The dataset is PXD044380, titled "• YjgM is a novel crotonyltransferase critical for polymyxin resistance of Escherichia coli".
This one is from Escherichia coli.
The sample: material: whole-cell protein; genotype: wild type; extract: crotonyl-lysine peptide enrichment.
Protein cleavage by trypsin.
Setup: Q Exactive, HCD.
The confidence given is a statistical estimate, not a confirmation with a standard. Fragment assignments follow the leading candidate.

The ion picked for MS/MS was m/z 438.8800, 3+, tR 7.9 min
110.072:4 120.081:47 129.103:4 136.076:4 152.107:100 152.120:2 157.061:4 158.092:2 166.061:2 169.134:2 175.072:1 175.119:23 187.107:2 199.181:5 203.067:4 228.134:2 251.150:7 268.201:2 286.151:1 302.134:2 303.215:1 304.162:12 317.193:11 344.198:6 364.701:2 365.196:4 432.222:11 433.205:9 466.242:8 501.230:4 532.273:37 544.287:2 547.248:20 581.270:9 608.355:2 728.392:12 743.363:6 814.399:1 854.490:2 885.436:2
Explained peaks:
mz,ion
175.119,y1 +R
317.193,y3 +AA
432.222,y4 +D
547.248,y5 +D
743.363,y6 +K[Crotonyl]
814.399,y7 +A
885.436,y8 +A
203.067,b2 +SD
302.134,b3 +V
501.230,b5 +QA
158.092,y1-17
175.072,a2
433.205,precursor-17(3+)
Peptide candidates:
- SDVQAAK[Crotonyl]DDAAR, probability 0.99
Modified residues: crotonylation on K7
Molecular formula: C53H87N17O22
Monoisotopic mass: 1313.6212 Da
Precursor mass error: -2.3 ppm
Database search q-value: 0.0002
Protein: Major outer membrane lipoprotein Lpp (lpp, P69778)
Protein positions: 53-64
Precursor neutral mass: 1313.618 Da
Order taken from the database: S1-D2